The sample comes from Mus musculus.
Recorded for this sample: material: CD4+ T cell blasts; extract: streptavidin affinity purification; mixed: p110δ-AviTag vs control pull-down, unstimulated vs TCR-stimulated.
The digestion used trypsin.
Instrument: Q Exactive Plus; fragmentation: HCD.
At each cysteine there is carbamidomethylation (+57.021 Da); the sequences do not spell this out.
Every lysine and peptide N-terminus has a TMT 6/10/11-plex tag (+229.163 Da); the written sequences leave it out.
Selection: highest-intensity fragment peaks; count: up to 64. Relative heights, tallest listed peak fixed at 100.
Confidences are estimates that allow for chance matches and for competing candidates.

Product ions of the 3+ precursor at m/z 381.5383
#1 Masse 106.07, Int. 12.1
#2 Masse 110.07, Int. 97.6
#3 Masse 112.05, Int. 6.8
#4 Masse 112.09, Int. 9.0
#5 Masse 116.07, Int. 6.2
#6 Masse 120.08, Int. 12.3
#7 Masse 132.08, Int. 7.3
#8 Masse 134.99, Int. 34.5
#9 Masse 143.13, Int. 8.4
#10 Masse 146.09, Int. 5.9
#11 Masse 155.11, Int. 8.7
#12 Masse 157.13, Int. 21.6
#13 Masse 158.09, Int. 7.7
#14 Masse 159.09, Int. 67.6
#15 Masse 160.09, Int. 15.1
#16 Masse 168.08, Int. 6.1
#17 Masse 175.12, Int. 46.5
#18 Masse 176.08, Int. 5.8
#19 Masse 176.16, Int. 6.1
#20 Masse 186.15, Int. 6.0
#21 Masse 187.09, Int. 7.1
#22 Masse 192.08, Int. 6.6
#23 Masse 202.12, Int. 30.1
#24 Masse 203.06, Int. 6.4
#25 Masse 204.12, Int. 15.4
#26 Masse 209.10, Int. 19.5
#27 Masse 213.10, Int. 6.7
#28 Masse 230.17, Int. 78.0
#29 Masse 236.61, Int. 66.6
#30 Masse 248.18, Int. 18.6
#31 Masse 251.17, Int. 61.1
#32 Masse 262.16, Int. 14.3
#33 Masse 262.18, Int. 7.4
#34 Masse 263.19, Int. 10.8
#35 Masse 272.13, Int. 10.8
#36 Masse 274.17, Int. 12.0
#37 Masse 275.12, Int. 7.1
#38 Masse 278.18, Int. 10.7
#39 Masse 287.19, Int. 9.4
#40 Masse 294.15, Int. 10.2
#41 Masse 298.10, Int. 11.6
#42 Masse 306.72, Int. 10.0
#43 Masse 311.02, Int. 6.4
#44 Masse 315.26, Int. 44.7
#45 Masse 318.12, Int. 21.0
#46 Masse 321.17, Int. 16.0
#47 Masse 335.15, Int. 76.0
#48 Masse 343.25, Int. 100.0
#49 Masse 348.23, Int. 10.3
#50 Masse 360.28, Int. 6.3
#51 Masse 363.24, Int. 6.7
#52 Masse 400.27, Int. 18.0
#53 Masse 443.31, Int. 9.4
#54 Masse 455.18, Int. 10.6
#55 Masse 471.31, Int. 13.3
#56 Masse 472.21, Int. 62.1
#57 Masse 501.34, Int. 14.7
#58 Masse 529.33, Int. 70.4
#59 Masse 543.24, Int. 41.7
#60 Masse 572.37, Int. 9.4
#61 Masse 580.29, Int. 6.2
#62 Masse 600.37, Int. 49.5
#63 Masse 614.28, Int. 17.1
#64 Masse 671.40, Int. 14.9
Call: LWAAHCR
Reliability: near certain
Runners-up: none
Modified residues: only the fixed ones; Calculated monoisotopic mass: 1141.6018 Da; Backbone bonds with an ion: 6 of 6
Matched peaks: {"imm. H": 110.07, "imm. R-NH3": 112.09, "y1-NH3": 158.09, "imm. W": 159.09, "y2(2+)": 168.08, "y1": 175.12, "internal AH": 209.10, "tag ion": 230.17, "y3(2+)": 236.61, "y4(2+)": 272.13, "internal HC": 298.10, "a1": 315.26, "y2-NH3": 318.12, "y2": 335.15, "b1": 343.25, "y3-NH3": 455.18, "y3": 472.21, "a2": 501.34, "b2": 529.33, "y4": 543.24, "a3": 572.37, "b3": 600.37, "y5": 614.28, "b4": 671.40}